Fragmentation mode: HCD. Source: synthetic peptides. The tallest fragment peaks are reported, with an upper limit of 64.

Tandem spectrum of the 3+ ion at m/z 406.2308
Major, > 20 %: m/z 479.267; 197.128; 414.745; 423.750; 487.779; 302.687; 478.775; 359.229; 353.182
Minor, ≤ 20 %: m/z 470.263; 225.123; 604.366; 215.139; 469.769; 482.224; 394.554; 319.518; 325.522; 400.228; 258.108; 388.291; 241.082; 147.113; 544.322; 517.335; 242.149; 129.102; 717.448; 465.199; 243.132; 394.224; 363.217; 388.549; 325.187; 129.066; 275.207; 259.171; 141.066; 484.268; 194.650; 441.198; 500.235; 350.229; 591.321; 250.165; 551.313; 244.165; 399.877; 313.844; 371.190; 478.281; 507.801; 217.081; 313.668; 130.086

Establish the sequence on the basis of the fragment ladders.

The precursor is at m/z 406.2308, its charge is 3+, and its neutral mass is 1215.671 Da.

The y series goes from the C-terminus, and its starting value is water plus a proton (19.018):
y1 147.113: +128.095 = K
y2 275.207: +128.094 = K
y3 388.291: +113.084 = L/I
y4 517.335: +129.044 = E
y5 604.366: +87.031 = S
y6 717.448: +113.082 = L/I
From the final y ion to the whole peptide (MH+): 499.23 = unidentified residues

b fragments, read from the N-terminus, starting with one proton (1.007):
b2 243.132: +242.125 = a mass that would fit E + L/I, or K + N
b3 371.190: +128.058 = Q
b4 500.235: +129.045 = E

So far the sequence reads [242.125]QELSELKK, with masses in place of the unread parts. Mass does not tell L from I, so L stands for either.

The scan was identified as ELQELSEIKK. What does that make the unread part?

242.125 = EL (calculated 242.127)
Calculated mass 1215.671 Da; observed 1215.671 Da.

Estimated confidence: 99%
Explained peaks: 479.267 -> y8-NH3^2, 414.745 -> y7-H2O^2, 423.750 -> y7^2, 487.779 -> y8^2, 302.687 -> y5^2, 478.775 -> y8-H2O^2, 359.229 -> y6^2, 353.182 -> b3-H2O, 225.123 -> b2-H2O, 604.366 -> y5, 215.139 -> a2, 482.224 -> b4-H2O, 325.522 -> y8^3, 400.228 -> precursor-H2O^3, 258.108 -> int QE, 388.291 -> y3, 147.113 -> y1, 544.322 -> y9^2, 517.335 -> y4, 242.149 -> int LQ, 129.102 -> y1-H2O, 717.448 -> y6, 243.132 -> b2, 363.217 -> y9^3, 275.207 -> y2, 259.171 -> y4^2, 194.650 -> y3^2, 500.235 -> b4, 250.165 -> y4-H2O^2, 371.190 -> b3, 217.081 -> int SE, 130.086 -> y1-NH3